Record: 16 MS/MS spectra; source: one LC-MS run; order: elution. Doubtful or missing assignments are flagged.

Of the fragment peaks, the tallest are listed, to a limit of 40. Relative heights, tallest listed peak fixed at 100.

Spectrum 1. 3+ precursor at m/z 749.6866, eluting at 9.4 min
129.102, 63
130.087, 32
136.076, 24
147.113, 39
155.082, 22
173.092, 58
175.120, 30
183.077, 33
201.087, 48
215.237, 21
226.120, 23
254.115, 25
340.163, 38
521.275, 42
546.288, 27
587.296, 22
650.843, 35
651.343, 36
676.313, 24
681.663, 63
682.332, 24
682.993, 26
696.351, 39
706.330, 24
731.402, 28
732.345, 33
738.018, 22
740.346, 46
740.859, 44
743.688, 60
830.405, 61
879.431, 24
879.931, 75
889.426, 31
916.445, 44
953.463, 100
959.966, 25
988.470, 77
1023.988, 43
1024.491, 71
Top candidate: EAAGSATGDRDLENEGKGDQVK
Match probability: 90%
Could also be: none
Mass error: -1.4 ppm
Annotation:
y1: 147.113
y5: 546.288
y7: 731.402
y15²⁺: 830.405
y17²⁺: 916.445
y18²⁺: 959.966
y19²⁺: 988.470
y20²⁺: 1023.988
y20³⁺: 682.993
b2: 201.087
y1-H2O: 129.102
y1-NH3: 130.087
b2-H2O: 183.077
b3-H2O: 254.115
a2: 173.092
precursor-H2O³⁺: 743.688
y20²⁺ isotope: 1024.491

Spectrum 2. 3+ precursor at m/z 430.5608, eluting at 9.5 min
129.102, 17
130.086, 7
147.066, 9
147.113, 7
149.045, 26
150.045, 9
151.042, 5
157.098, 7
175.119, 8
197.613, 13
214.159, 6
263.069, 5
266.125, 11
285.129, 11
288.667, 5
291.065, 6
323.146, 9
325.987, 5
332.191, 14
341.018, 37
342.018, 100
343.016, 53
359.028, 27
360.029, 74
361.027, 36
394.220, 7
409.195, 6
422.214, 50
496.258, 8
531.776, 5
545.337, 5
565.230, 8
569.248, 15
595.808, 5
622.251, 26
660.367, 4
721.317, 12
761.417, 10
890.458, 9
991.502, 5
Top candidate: VGAATETDLKER
Match probability: 90%
Could also be: none
Mass error: -1.3 ppm
Annotation:
y1: 175.119
y4: 545.337
y5: 660.367
y6: 761.417
y7: 890.458
y8: 991.502
y8²⁺: 496.258
y9²⁺: 531.776
y11²⁺: 595.808
b2: 157.098
a2: 129.102

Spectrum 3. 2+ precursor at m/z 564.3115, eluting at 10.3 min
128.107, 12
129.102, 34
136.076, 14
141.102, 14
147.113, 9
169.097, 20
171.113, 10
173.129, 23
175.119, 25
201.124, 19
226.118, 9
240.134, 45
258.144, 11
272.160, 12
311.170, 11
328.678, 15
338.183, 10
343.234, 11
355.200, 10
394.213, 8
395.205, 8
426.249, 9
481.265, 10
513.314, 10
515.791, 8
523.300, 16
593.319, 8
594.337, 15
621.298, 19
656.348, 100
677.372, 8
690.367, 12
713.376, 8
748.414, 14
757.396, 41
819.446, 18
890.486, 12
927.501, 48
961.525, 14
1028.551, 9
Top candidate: VTGLTPQQQR
Match probability: 99%
Could also be: none
Mass error: -0.9 ppm
Annotation:
y1: 175.119
y5: 656.348
y5²⁺: 328.678
y6: 757.396
y8: 927.501
y9: 1028.551
b2: 201.124
b3: 258.144
b3-H2O: 240.134
a2: 173.129
GL internal: 171.113
PQ internal: 226.118
TGL internal: 272.160

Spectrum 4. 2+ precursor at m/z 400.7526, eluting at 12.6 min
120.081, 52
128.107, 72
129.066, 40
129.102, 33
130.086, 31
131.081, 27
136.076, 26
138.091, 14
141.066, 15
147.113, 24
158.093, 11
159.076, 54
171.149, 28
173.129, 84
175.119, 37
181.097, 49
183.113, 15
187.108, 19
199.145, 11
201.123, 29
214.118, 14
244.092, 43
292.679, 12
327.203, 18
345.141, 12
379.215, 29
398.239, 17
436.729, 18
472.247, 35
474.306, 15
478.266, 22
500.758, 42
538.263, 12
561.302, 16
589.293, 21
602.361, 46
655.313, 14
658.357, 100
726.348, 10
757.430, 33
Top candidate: VVQVLSR
Match probability: 85%
Could also be: none
Mass error: -1.2 ppm
Annotation:
y1: 175.119
y4: 474.306
y5: 602.361
b2: 199.145
b3: 327.203
y1-NH3: 158.093
y5-H2O²⁺: 292.679
a2: 171.149

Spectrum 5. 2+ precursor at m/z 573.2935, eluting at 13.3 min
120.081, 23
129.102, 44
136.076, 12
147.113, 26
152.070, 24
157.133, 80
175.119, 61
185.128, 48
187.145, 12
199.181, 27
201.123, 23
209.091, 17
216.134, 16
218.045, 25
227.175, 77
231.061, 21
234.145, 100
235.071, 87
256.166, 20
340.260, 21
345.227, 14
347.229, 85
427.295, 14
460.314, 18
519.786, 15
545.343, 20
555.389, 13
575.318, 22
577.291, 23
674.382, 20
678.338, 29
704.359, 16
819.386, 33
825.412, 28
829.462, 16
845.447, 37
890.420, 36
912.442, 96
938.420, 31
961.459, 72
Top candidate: AIAADETLADR
Match probability: 99%
Could also be: none
Mass error: +0.0 ppm
Annotation:
y1: 175.119
y5: 575.318
y6: 704.359
y7: 819.386
y8: 890.420
y9: 961.459
b2: 185.128
b3: 256.166
a2: 157.133

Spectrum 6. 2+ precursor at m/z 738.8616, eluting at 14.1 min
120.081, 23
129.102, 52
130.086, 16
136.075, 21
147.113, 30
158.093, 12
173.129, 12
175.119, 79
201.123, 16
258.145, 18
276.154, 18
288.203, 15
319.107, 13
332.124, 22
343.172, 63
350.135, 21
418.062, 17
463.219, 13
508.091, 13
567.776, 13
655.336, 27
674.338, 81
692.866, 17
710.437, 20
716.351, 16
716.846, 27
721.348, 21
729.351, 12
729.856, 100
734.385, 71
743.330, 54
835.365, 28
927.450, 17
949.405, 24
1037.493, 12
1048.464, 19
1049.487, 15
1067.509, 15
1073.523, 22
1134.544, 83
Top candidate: EGRPSTDAILTC[+58.0055]R
Match probability: 90%
Could also be: none
Annotation:
y1: 175.119
y6: 734.385
y9: 1037.493
y10: 1134.544
y10²⁺: 567.776
y12²⁺: 674.338
b3: 343.172
b7: 743.330
b9: 927.450
y1-NH3: 158.093
y2-NH3: 319.107
precursor-H2O²⁺: 729.856

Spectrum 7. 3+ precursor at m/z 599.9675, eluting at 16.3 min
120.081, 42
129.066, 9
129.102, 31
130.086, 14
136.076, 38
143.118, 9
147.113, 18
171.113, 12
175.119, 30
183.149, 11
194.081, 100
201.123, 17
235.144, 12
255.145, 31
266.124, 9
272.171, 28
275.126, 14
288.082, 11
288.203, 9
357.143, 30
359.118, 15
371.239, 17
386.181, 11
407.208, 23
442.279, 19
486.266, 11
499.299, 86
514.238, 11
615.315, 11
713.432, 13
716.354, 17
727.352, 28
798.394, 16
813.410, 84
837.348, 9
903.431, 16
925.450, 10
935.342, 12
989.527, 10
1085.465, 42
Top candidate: TFHQGGVAGDDITGGLPR
Match probability: 99%
Could also be: none
Mass error: +0.1 ppm
Annotation:
y1: 175.119
y2: 272.171
y4: 442.279
y5: 499.299
y7: 713.432
b3: 386.181
b4: 514.238
b7: 727.352
b8: 798.394
b11: 1085.465
y2-NH3: 255.145
GDD internal: 288.082
AGDD internal: 359.118
imm(F): 120.081

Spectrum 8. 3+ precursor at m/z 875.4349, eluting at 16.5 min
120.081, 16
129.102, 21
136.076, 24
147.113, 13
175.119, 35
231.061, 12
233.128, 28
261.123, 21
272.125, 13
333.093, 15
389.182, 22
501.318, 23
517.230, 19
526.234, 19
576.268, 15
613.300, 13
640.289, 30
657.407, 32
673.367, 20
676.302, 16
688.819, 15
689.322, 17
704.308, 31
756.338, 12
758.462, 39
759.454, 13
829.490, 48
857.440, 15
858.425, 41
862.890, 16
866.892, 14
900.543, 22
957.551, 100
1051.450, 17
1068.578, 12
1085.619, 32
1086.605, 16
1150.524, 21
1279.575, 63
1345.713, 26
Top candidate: VESHNHPSYVEPYQGAATGVGGIVR
Match probability: 99%
Could also be: none
Mass error: +1.9 ppm
Annotation:
y1: 175.119
y5: 501.318
y7: 657.407
y8: 758.462
y9: 829.490
y10: 900.543
y11: 957.551
y12: 1085.619
y14: 1345.713
y14²⁺: 673.367
b6: 704.308
b9: 1051.450
b9²⁺: 526.234
b10: 1150.524
b11: 1279.575
b11²⁺: 640.289
b12²⁺: 688.819
b15²⁺: 862.890
y12-NH3: 1068.578
b9-H2O²⁺: 517.230
PY-CO internal: 233.128
PY internal: 261.123
PYQ internal: 389.182
PSYVE internal: 576.268
imm(Y): 136.076
b12²⁺ isotope: 689.322

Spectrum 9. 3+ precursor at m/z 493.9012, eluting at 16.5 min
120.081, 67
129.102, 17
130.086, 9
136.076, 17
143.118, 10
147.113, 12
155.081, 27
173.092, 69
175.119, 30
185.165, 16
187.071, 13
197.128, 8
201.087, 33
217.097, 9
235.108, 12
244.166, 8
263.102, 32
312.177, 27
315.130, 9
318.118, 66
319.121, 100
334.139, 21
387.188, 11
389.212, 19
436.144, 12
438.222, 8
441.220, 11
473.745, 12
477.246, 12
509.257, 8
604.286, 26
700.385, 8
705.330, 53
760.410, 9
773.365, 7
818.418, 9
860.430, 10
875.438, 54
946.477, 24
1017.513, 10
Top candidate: AEFDAAGLTYEHR
Match probability: 99%
Could also be: none
Mass error: +1.9 ppm
Annotation:
y1: 175.119
y2: 312.177
y3: 441.220
y4: 604.286
y5: 705.330
y6: 818.418
y7: 875.438
y7²⁺: 438.222
y8: 946.477
y8²⁺: 473.745
y9: 1017.513
y9²⁺: 509.257
b2: 201.087
a2: 173.092
DA internal: 187.071
FD-CO internal: 235.108
FD internal: 263.102
DAAG internal: 315.130
FDA internal: 334.139
imm(F): 120.081
imm(Y): 136.076

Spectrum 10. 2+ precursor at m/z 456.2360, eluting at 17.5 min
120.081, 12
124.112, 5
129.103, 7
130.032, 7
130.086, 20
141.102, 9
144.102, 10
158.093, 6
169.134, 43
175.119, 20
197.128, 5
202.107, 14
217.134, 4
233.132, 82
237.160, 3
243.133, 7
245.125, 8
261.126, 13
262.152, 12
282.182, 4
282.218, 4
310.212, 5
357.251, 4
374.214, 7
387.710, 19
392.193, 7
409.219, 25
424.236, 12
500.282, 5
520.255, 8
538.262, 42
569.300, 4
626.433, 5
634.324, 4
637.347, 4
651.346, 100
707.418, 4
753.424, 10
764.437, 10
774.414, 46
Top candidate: M(ox)ILEFSR
Match probability: 99%
Could also be: none
Mass error: -0.9 ppm
Annotation:
y1: 175.119
y2: 262.152
y3: 409.219
y4: 538.262
y5: 651.346
y6: 764.437
b2: 261.126
b3: 374.214
y1-NH3: 158.093
y2-NH3: 245.125
y3-NH3: 392.193
y4-H2O: 520.255
y5-NH3: 634.324
b2-CH4SO: 197.128
b3-CH4SO: 310.212
a2: 233.132
precursor-CH4SO²⁺: 424.236
LE internal: 243.133
imm(F): 120.081

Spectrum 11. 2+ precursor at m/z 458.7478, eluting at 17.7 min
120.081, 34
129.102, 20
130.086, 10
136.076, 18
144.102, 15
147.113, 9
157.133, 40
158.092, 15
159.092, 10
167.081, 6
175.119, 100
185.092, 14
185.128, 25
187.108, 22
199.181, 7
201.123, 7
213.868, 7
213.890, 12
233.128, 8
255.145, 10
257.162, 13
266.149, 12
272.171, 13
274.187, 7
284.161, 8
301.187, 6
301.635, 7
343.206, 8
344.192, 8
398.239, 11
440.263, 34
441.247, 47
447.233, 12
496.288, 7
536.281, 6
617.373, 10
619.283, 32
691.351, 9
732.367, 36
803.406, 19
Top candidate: LAIGDNWK
Match probability: 99%
Could also be: none
Mass error: -0.4 ppm
Annotation:
y1: 147.113
y3: 447.233
y5: 619.283
y6: 732.367
y7: 803.406
b2: 185.128
y1-H2O: 129.102
y1-NH3: 130.086
y5-NH3²⁺: 301.635
a2: 157.133
imm(W): 159.092

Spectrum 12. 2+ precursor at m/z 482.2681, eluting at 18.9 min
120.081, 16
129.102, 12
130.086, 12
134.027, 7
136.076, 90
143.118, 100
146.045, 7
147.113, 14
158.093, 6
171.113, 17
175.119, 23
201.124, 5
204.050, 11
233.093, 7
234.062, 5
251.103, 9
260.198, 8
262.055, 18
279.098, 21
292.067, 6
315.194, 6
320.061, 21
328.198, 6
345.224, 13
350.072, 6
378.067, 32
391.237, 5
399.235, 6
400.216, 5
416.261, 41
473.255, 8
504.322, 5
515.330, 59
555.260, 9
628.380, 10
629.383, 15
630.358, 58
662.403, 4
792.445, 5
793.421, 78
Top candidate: GLYDVAGLR
Match probability: 50%
Could also be: GIYDVAGLR [50%]
Annotation for the leading candidate:
y1: 175.119
y3: 345.224
y4: 416.261
y5: 515.330
y6: 630.358
y7: 793.421
b2: 171.113
y1-NH3: 158.093
y3-NH3: 328.198
y4-NH3: 399.235
a2: 143.118
YD-CO internal: 251.103
YD internal: 279.098
imm(Y): 136.076

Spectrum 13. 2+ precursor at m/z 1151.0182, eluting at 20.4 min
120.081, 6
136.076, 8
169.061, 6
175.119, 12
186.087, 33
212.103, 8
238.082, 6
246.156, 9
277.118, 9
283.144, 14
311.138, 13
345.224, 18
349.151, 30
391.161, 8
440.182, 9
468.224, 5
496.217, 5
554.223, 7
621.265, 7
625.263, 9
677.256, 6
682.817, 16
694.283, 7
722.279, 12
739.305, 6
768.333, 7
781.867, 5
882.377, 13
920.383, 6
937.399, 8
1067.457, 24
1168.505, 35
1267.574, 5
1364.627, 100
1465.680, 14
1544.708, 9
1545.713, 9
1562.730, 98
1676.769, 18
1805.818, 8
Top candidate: GQYFENPTPVTGQNFC[+58.0055]DVAR
Match probability: 90%
Could also be: none
Annotation:
y1: 175.119
y2: 246.156
y3: 345.224
y5: 621.265
y6: 768.333
y7: 882.377
y9: 1067.457
y10: 1168.505
y11: 1267.574
y12: 1364.627
y12²⁺: 682.817
y13: 1465.680
y14: 1562.730
y14²⁺: 781.867
y15: 1676.769
y16: 1805.818
b2: 186.087
b3: 349.151
b4: 496.217
b5: 625.263
b6: 739.305
b8: 937.399
y14-H2O: 1544.708
y14-NH3: 1545.713
b2-NH3: 169.061
b6-NH3: 722.279
b8-NH3: 920.383
a4: 468.224
NP internal: 212.103
FE internal: 277.118
YF-CO internal: 283.144
YF internal: 311.138
FEN internal: 391.161
YFE internal: 440.182
YFEN internal: 554.223
imm(F): 120.081
imm(Y): 136.076

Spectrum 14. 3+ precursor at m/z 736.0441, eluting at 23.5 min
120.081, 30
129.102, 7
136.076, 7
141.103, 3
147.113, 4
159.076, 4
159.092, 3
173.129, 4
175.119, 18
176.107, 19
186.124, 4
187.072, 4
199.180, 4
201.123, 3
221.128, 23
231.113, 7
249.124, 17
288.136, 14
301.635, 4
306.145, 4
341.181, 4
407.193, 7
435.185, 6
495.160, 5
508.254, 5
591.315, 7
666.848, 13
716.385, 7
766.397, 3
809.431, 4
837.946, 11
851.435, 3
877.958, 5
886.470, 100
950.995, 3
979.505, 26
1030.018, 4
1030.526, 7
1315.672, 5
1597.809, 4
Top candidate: FTGEPGSVVPLRDTIEAFDR
Match probability: 99%
Could also be: none
Mass error: +1.8 ppm
Annotation:
y1: 175.119
y4: 508.254
y7: 851.435
y11²⁺: 666.848
y12²⁺: 716.385
y14²⁺: 809.431
y15²⁺: 837.946
y16²⁺: 886.470
y17²⁺: 950.995
y18²⁺: 979.505
y19²⁺: 1030.018
b2: 249.124
b3: 306.145
b4: 435.185
y11-NH3: 1315.672
y16-NH3²⁺: 877.958
b2-H2O: 231.113
b3-H2O: 288.136
a2: 221.128
a4: 407.193
TG internal: 159.076
GE internal: 187.072
PGSV internal: 341.181
imm(F): 120.081
y19²⁺ isotope: 1030.526

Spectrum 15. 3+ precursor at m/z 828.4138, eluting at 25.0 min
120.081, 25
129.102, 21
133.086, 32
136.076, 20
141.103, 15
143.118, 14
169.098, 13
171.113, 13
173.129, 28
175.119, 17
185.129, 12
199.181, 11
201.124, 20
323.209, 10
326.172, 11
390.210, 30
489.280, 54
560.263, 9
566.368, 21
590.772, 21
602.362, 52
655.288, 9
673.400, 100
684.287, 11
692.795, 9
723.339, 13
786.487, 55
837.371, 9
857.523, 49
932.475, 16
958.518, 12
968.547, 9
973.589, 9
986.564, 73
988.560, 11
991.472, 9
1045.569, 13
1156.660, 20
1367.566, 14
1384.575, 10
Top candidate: APIDYYNTANGM(ox)GLEALALVNTR
Match probability: 99%
Could also be: none
Mass error: +1.3 ppm
Annotation:
y1: 175.119
y3: 390.210
y4: 489.280
y5: 602.362
y6: 673.400
y7: 786.487
y8: 857.523
y9: 986.564
y11: 1156.660
b2: 169.098
b5: 560.263
b6: 723.339
b7: 837.371
b13: 1384.575
y9-H2O: 968.547
b13-NH3: 1367.566
a2: 141.103
GL-CO internal: 143.118
GL internal: 171.113
AL internal: 185.129
PID internal: 326.172
imm(Y): 136.076

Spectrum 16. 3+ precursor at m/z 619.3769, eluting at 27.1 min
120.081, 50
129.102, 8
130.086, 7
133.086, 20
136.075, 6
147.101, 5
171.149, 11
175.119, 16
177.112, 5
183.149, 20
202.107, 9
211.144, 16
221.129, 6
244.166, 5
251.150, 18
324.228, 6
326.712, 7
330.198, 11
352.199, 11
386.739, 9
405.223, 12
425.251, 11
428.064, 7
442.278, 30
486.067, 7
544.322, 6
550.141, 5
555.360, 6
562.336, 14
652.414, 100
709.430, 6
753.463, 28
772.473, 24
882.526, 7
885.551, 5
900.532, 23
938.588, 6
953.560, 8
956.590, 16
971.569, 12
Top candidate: LHTPLPLLAFTPLPAVR
Match probability: 99%
Could also be: none
Mass error: +0.3 ppm
Annotation:
y1: 175.119
y4: 442.278
y5: 555.360
y6: 652.414
y6²⁺: 326.712
y7: 753.463
y8: 900.532
y9: 971.569
b2: 251.150
b3: 352.199
b5: 562.336
b6²⁺: 330.198
b7: 772.473
b7²⁺: 386.739
b8: 885.551
b9: 956.590
y4-NH3: 425.251
y8-H2O: 882.526
y9-H2O: 953.560
b5-H2O: 544.322
b9-H2O: 938.588
PL-CO internal: 183.149
PL internal: 211.144
LPL internal: 324.228
imm(F): 120.081

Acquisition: The peptides come from proteins digested with trypsin. Acquisition details: instrument Q Exactive HF, fragmentation HCD.